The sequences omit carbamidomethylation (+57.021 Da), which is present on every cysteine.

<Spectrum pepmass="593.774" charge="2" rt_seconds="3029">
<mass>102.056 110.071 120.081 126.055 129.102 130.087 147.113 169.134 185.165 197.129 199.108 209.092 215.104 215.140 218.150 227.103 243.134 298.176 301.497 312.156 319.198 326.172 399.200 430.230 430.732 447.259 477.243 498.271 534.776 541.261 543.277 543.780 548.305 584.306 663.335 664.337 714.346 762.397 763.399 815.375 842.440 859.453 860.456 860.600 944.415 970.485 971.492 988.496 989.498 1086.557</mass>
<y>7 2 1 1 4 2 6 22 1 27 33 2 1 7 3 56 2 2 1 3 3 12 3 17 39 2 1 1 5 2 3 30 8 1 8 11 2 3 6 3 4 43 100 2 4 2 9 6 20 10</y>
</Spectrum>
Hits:
1. EIEADMVHDK, 90%
Bonds covered: 5 of 9
Source protein: PNN interacting serine and arginine rich protein (PNISR, A0A8V0XJC7)
Measured neutral mass: 1185.533 Da
Order not fixed by the main ion series: E1-I2, A4-M6, H8-D9
Interpreted peaks: 102.056: a1 | 110.071: immonium H | 129.102: y1-H2O | 130.087: y1-NH3 | 147.113: y1 | 215.140: a2 | 243.134: b2 | 399.200: y3 | 498.271: y4 | 815.375: y7 | 944.415: y8
Probably co-isolated: VPEPVDTQTAK (2+), giving 197.129: b2 | 218.150: y2 | 319.198: y3 | 326.172: b3 | 447.259: y4 | 548.305: y5 | 663.335: y6 | 762.397: y7 | 859.453: y8 | 988.496: y9

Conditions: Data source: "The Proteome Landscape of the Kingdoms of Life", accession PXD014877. Sample details: organism: Gallus gallus; fraction: high-pH fraction 7. Protease: trypsin. Fragmentation was carried out by HCD, with Q Exactive as the instrument.